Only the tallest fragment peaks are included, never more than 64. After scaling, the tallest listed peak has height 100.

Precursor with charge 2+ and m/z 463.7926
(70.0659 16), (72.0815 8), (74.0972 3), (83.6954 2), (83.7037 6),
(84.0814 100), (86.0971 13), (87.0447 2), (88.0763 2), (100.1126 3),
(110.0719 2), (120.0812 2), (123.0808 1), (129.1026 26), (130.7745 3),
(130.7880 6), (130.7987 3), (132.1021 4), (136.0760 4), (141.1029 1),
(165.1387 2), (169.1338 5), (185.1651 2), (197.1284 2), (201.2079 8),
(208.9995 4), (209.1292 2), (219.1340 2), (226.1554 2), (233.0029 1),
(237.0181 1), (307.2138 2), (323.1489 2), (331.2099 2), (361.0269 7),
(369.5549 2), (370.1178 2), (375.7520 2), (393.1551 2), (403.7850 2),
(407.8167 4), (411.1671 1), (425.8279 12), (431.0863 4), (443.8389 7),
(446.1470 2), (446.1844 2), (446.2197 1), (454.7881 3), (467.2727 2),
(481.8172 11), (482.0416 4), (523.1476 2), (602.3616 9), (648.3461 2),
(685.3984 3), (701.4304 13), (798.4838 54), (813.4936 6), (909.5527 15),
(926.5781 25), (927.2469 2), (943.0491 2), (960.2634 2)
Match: KPVNRISL (very high, 99%)
Mods: none
Molecular formula: C41H75N13O11
Calculated mass: 925.5709 Da
Bonds covered: 5 of 7
Source protein: Protein mono-ADP-ribosyltransferase PARP4 (PARP4, Q9UKK3)
Taxon: Homo sapiens
Order not fixed by the main ion series: N4-I6
Assigned peaks:
K-NH3 immonium: 84.0814
y7: 798.4838
p: 926.5781
P immonium: 70.0659
L/I immonium: 86.0971
y6: 701.4304
y5: 602.3616
V immonium: 72.0815
y1: 132.1021
p-H2O(2+): 454.7881
b2: 226.1554
b2-NH3: 209.1292
int(PVNR): 467.2727
y2: 219.1340
b3-H2O: 307.2138

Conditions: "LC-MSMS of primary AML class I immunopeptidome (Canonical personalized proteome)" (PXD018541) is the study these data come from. Species of origin: Homo sapiens. Keep in mind that nobody digested this sample with a protease before measuring it. Acquisition was done on Q Exactive HF.